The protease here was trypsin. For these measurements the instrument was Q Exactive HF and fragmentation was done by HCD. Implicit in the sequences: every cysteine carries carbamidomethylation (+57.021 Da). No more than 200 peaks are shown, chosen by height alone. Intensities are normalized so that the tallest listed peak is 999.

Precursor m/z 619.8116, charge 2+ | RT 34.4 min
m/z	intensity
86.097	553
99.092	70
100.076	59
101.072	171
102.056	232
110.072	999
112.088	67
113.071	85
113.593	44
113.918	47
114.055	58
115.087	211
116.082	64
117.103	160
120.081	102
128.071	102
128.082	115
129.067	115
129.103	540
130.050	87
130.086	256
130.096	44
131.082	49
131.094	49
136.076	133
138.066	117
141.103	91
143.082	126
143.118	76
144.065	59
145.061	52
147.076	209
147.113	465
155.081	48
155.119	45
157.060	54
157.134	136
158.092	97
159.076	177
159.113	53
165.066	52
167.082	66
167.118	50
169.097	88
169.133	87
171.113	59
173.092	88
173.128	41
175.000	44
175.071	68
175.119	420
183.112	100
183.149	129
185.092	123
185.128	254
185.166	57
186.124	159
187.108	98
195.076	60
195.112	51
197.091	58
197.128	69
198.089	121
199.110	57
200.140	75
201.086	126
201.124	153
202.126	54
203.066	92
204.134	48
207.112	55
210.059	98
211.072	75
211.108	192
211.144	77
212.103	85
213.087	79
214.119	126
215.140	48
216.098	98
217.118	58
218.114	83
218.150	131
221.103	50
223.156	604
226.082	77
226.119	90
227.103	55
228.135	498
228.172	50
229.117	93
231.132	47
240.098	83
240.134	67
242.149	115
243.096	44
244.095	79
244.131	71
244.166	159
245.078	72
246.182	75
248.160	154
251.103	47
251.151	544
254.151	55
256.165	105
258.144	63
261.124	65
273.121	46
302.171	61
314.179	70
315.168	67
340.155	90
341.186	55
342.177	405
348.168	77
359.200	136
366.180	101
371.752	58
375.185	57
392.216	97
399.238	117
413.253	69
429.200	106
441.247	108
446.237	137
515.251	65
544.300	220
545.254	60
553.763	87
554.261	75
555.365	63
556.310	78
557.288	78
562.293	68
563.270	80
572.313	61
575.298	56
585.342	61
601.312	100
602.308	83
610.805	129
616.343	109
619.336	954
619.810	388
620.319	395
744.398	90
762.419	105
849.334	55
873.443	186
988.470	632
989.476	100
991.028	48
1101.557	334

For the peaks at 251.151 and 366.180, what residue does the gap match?
Gap 115.029: aspartate (D), residue mass 115.027.

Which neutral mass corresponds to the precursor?
1237.609 Da, from (m/z − 1.00728) × 2.

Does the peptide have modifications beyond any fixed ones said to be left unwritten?
No.

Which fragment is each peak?
* 86.097 = imm L/I
* 101.072 = imm Q
* 102.056 = imm E
* 110.072 = imm H
* 112.088 = imm R-17
* 158.092 = y1-17
* 175.119 = y1
* 223.156 = a2
* 240.134 = internal GLS-18
* 251.151 = b2
* 258.144 = internal GLS
* 342.177 = y3-17
* 348.168 = b3-18
* 366.180 = b3
* 446.237 = y4
* 610.805 = precursor-18(2+)
* 616.343 = y6
* 619.810 = precursor(2+)
* 744.398 = y7
* 873.443 = y8
* 988.470 = y9
* 989.476 = y9 iso1
* 1101.557 = y10

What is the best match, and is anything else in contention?
HLDEQGLSPSR (almost certain, 99%)